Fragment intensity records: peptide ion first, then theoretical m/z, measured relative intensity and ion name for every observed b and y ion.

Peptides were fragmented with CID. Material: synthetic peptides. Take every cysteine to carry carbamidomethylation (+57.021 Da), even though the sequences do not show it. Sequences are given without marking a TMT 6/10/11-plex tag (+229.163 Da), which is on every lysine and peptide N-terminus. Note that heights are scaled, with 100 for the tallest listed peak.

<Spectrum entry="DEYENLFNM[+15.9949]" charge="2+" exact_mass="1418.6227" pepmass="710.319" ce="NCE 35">
<mz>280.096 427.165 540.249 637.303 654.292 766.346 783.334 880.389 993.473 1140.541 1254.584</mz>
<intensity>33 37 11 15 15 19 4 22 100 100 33</intensity>
<ion>"y2" "y3" "y4" "b3" "y5" "b4" "y6" "b5" "b6" "b7" "b8"</ion>
</Spectrum>

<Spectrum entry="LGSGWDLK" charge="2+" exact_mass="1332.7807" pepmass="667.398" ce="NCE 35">
<mz>343.254 376.276 400.276 487.308 489.360 544.329 604.387 730.409 790.466 845.435 847.488 934.520 958.520 991.541</mz>
<intensity>12 16 6 8 100 5 8 5 3 94 8 5 9 22</intensity>
<ion>"b1" "y1" "b2" "b3" "y2" "b4" "y3" "b5" "y4" "b6" "y5" "y6" "b7" "y7"</ion>
</Spectrum>

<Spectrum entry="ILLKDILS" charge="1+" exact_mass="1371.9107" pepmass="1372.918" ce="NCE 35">
<mz>456.338 569.422 804.503 917.587 926.680 1030.671 1041.707 1154.791 1267.875</mz>
<intensity>3 4 5 6 23 13 100 59 88</intensity>
<ion>"b2" "b3" "y5" "y6" "b4" "y7" "b5" "b6" "b7"</ion>
</Spectrum>

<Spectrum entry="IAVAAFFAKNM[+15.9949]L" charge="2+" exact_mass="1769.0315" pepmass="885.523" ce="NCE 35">
<mz>343.254 414.291 513.360 584.397 655.434 689.437 746.458 750.438 802.502 819.976 821.475 949.571 968.544 1020.608 1115.612 1186.649 1257.686 1356.755 1427.792</mz>
<intensity>22 33 44 44 44 56 67 22 33 100 67 22 33 22 22 22 11 11 22</intensity>
<ion>"b1" "b2" "b3" "b4" "b5" "b9++" "b10++" "y4" "b6" "b11++" "y5" "b7" "y6" "b8" "y7" "y8" "y9" "y10" "y11"</ion>
</Spectrum>

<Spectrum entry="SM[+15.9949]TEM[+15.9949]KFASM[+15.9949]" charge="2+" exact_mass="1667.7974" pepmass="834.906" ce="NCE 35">
<mz>317.202 464.238 471.191 565.285 599.814 673.348 676.809 694.328 708.867 752.383 828.449 841.363 975.484 1104.527 1198.621 1205.574 1345.690 1352.610</mz>
<intensity>3 2 2 5 8 27 28 17 49 100 2 2 9 2 2 3 2 3</intensity>
<ion>"b1" "b2" "y4" "b3" "b6++" "b7++" "y9++" "b4" "b8++" "b9++" "y5" "b5" "y6" "y7" "b6" "y8" "b7" "y9"</ion>
</Spectrum>

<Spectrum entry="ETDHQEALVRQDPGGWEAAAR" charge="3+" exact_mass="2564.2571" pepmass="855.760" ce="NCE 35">
<mz>359.213 388.230 485.227 520.746 575.287 577.288 579.270 704.873 712.346 760.374 768.902 798.916 817.395 826.416 840.405 914.448 927.466 931.963 969.448 995.996 1029.475 1040.485 1053.509 1089.524 1104.033 1125.043 1157.533 1160.561 1196.080 1252.637 1651.824</mz>
<intensity>2 3 1 4 27 3 4 2 1 2 3 5 13 100 4 89 2 1 5 37 1 2 2 7 2 1 1 3 3 1 1</intensity>
<ion>"b1" "y4" "b6++" "b7++" "b3" "b8++" "y11++" "b10++" "b4" "y7" "b11++" "y15++" "y8" "b12++" "b5" "y9" "y17++" "b15++" "b6" "y18++" "y10" "b7" "y19++" "b17++" "y20++" "b18++" "y11" "b19++" "b20++" "b9" "b12"</ion>
</Spectrum>

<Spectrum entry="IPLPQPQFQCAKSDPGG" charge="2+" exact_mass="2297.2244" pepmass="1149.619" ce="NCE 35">
<mz>343.254 553.391 760.872 778.502 789.430 860.468 873.428 929.970 934.037 977.553 978.496 1003.614 1020.498 1035.066 1083.593 1112.103 1278.741 1295.625 1520.736 1745.848 1955.985</mz>
<intensity>3 6 4 6 1 1 11 1 4 4 25 1 2 100 1 1 1 2 13 13 15</intensity>
<ion>"b1" "b3" "y12++" "b5" "y6" "y7" "y14++" "y15++" "b12++" "b13++" "y16++" "b7" "y8" "b14++" "b15++" "b16++" "b9" "y10" "y12" "y14" "y16"</ion>
</Spectrum>

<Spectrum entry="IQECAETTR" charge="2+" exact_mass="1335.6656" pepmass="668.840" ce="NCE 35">
<mz>276.167 343.254 377.214 471.313 506.257 577.294 600.355 737.325 760.386 831.423 866.367 960.466 994.426 1061.513 1162.561</mz>
<intensity>4 39 46 29 7 11 49 50 25 31 24 100 81 23 20</intensity>
<ion>"y2" "b1" "y3" "b2" "y4" "y5" "b3" "y6" "b4" "b5" "y7" "b6" "y8" "b7" "b8"</ion>
</Spectrum>

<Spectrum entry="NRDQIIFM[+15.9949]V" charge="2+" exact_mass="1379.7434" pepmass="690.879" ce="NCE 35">
<mz>412.190 428.746 485.288 525.274 558.822 615.341 632.339 766.417 856.484 969.568 1116.636</mz>
<intensity>10 10 30 10 100 60 80 10 20 40 20</intensity>
<ion>"y3" "b5++" "b6++" "y4" "b7++" "b3" "b8++" "y6" "b5" "b6" "b7"</ion>
</Spectrum>

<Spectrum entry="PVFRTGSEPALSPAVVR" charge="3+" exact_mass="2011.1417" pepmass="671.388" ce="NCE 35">
<mz>365.234 426.291 444.293 455.279 487.785 541.346 552.306 573.360 591.828 600.832 628.378 636.351 692.893 720.402 729.461 736.409 741.462 784.935 793.936 812.499 820.454 843.470 869.988 909.552 919.522 1038.594 1103.605 1182.648 1283.695 1471.811</mz>
<intensity>3 7 3 5 6 15 100 4 1 6 21 17 18 3 1 28 10 3 5 7 44 4 36 68 26 2 4 1 2 1</intensity>
<ion>"b4++" "b2" "y4" "y9++" "b7++" "y5" "b8++" "b3" "y12++" "b9++" "y6" "b10++" "b11++" "y14++" "b4" "b12++" "y7" "b13++" "y15++" "y8" "b14++" "y16++" "b15++" "y9" "b16++" "y10" "b8" "y12" "y13" "b12"</ion>
</Spectrum>